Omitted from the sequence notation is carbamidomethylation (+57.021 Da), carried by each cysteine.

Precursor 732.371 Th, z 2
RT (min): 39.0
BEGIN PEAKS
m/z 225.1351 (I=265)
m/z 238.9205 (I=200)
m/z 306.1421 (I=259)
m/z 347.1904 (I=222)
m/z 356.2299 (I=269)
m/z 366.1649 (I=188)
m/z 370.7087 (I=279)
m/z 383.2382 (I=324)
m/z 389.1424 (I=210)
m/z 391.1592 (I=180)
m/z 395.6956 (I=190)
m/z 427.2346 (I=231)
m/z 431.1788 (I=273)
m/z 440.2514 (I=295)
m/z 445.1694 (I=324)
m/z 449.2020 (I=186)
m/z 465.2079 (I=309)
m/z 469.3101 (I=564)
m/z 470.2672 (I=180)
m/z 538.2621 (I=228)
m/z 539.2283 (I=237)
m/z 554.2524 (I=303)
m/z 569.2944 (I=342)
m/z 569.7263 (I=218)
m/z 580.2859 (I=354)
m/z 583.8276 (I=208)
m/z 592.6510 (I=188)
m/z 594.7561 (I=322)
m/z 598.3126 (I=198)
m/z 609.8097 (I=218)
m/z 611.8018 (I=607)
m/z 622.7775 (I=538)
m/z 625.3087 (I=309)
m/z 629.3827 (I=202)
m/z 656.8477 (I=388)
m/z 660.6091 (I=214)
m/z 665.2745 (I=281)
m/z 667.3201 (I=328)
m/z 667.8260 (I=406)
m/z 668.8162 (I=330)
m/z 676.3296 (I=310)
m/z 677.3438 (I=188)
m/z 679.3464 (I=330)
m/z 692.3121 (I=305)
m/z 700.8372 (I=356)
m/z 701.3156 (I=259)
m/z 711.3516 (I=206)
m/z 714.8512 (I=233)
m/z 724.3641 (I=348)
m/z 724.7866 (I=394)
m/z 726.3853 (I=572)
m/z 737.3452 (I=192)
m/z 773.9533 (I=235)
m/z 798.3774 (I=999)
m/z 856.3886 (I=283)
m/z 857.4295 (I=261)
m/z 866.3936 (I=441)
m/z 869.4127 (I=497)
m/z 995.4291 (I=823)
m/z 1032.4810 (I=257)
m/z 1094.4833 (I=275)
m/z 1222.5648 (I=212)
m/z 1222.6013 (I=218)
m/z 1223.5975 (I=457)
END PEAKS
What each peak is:
995.4291  y8
611.8018  y10(2+)
469.3101  b4
866.3936  y7
667.8260  y11-17(2+) isotope
667.3201  y11-17(2+)
1094.4833  y9
347.1904  y3
1222.6013  y10
737.3452  y6
Candidate: IQKVEENFEAEK
Match probability: 0.99
Monoisotopic mass: 1462.7304 Da | Intensity explained: 20% | Backbone bonds with an ion: 6 of 11 | Taxon: Schizosaccharomyces pombe | Precursor neutral mass: 1462.727 Da | Residues the ladder does not order: I1-Q2, N7-E9, A10-K12
Apparently also in the isolation window: AETEYASSYANTR/2 at m/z 731.83, with b4 431.1788, b6 665.2745, y7 798.3774, y8 869.4127

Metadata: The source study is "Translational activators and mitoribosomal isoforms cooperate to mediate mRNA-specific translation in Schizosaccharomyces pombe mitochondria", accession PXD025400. Organism of origin: Schizosaccharomyces pombe 927. Experimental condition: material: mitochondria; extract: anti-cMyc immunoprecipitate. Proteins were proteolysed with trypsin. Data acquired on timsTOF Pro.